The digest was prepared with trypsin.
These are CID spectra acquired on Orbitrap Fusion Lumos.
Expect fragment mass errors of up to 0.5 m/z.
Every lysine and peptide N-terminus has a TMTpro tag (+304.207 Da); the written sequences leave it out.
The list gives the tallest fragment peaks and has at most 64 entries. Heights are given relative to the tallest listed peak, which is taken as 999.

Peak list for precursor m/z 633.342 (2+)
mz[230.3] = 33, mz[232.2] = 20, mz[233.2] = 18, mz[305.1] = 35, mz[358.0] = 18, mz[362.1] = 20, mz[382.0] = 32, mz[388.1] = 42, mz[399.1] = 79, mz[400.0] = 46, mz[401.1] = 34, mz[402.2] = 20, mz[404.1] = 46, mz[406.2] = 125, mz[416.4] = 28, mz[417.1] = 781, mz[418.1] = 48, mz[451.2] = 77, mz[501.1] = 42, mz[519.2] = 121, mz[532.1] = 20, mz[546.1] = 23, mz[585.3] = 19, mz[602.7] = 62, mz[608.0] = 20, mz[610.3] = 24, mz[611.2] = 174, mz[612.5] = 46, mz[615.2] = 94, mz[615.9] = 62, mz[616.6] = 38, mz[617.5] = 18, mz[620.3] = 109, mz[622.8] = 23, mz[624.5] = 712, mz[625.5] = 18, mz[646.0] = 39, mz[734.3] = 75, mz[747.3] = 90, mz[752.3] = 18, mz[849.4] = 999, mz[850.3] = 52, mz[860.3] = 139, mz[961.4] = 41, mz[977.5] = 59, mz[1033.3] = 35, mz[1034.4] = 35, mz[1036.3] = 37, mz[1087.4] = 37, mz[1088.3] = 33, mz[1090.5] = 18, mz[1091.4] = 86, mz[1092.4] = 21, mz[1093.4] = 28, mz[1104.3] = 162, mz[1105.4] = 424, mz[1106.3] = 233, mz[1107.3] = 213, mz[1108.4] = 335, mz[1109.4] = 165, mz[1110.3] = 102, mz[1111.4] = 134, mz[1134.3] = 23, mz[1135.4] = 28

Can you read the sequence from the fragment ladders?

Converting the precursor at m/z 633.342 (2+) to neutral mass gives 1264.669 Da.

y series, read from the C-terminus, starting from water plus a proton (19.018):
y ion 417.1: +398.1 = an unread stretch
y ion 747.3: +330.2 = an unread stretch
y ion 860.3: +113.0 = L/I
From: last y ion; to: whole peptide (MH+); difference: 405.4 = T with the terminal +304.21

Take a proton (1.007) as the start and read the b series from the N-terminus:
b1 406.2: +405.2 = T with the terminal +304.21
b2 519.2: +113.0 = L/I
b3 620.3: +101.1 = T
b4 734.3: +114.0 = N
b5 849.4: +115.1 = D
b6 977.5: +128.1 = Q
b7 1091.4: +113.9 = N
Interval from the last b ion to the full peptide (MH+ less H2O): 156.3 = R

The match is TITNDQNR (calculated mass 1264.670 Da). The mass differences alone cannot distinguish L from I.

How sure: 0.99
Explained peaks: 399.1 = y3-H2O | 406.2 = b1 | 417.1 = y3 | 418.1 = y3 isotope | 519.2 = b2 | 620.3 = b3 | 624.5 = parent-H2O++ | 734.3 = b4 | 747.3 = y6 | 849.4 = b5 | 850.3 = b5 isotope | 860.3 = y7 | 977.5 = b6 | 1091.4 = b7 | 1092.4 = b7 isotope